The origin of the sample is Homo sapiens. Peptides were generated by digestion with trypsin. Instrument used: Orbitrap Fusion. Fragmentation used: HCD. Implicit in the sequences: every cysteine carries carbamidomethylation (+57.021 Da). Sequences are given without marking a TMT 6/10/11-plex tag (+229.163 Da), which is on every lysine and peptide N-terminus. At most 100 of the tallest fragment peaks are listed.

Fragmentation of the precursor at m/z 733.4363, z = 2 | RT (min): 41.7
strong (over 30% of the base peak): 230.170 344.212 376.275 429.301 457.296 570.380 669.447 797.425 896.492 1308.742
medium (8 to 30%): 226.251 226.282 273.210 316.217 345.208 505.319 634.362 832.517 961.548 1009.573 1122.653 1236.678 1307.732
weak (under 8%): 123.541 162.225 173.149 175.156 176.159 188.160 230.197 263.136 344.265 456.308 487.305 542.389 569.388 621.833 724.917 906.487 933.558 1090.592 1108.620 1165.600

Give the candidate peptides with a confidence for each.
  NIIVYEEK (99%)

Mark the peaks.
whole tag at 230.170; a1 at 316.217; b1 at 344.212; y1 at 376.275; a2 at 429.301; b2 at 457.296; y2-H2O at 487.305; y2 at 505.319; a3 at 542.389; b3 at 570.380; y3 at 634.362; b4 at 669.447; parent-NH3^2+ at 724.917; y4 at 797.425; b5 at 832.517; y5 at 896.492; a6 at 933.558; b6 at 961.548; y6 at 1009.573; b7 at 1090.592; y7 at 1122.653